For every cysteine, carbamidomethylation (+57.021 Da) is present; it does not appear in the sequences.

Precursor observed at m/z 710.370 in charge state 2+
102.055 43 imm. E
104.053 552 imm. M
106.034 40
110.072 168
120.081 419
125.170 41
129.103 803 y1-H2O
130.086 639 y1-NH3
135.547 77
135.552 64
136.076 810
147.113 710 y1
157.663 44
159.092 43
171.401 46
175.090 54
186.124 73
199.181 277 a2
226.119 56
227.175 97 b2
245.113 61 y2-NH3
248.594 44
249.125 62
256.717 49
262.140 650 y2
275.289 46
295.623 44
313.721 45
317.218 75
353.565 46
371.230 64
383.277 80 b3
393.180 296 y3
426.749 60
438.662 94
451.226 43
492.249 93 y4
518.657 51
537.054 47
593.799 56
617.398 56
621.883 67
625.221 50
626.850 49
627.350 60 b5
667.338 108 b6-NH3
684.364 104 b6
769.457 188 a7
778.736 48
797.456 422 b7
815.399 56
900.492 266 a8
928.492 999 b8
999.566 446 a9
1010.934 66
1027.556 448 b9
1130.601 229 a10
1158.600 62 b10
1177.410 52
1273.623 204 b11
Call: LIRDEGLMVMDK
P(correct): 99%
Other candidates: none close
Mods: none
Intensity explained: 71%
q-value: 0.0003
Source protein: Aspartyl/asparaginyl beta-hydroxylase (Asph, Q8BSY0)
Location: 579-590
Measured neutral mass: 1418.725 Da

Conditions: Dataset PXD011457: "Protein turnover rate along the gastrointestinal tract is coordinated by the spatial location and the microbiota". Sample species: Mus musculus. Protease used: trypsin. Peptides were fragmented with HCD.